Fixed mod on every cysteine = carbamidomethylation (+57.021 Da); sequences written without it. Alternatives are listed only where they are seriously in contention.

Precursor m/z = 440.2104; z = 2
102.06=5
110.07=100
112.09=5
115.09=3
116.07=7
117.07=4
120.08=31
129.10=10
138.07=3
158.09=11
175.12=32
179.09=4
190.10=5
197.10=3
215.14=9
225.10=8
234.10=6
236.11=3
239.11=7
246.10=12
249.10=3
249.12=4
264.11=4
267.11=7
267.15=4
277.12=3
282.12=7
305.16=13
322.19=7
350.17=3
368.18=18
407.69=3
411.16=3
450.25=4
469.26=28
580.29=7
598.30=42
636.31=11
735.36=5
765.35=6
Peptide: GSHEFFR (confidence 99%)
Explained intensity: 80%
Bonds covered: 5 of 6
Protein match: Alpha-2-macroglobulin (A2M, F6RI47)
Location: 716-722
Species: Equus caballus
Fragment assignments: imm(H) at 110.07; y4 at 598.30; y1 at 175.12; imm(F) at 120.08; y3 at 469.26; y5(2+) at 368.18; y2-NH3 at 305.16; y1-NH3 at 158.09; internal SH at 225.10; y2 at 322.19; y4-H2O at 580.29; internal HE at 267.11; b3 at 282.12; internal HE-CO at 239.11; y5 at 735.36; imm(E) at 102.06; imm(R-NH3) at 112.09; b3-H2O at 264.11; internal EF-CO at 249.12; a2 at 117.07; internal EF at 277.12; internal HE-H2O at 249.10; internal SH-CO at 197.10; b4 at 411.16

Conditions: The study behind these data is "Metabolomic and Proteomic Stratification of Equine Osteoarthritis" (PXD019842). Sample: Equus caballus. Conditions of this sample: material: synovial fluid; extract: native (no depletion). Peptides were produced with trypsin as the protease. The instrument was Q Exactive.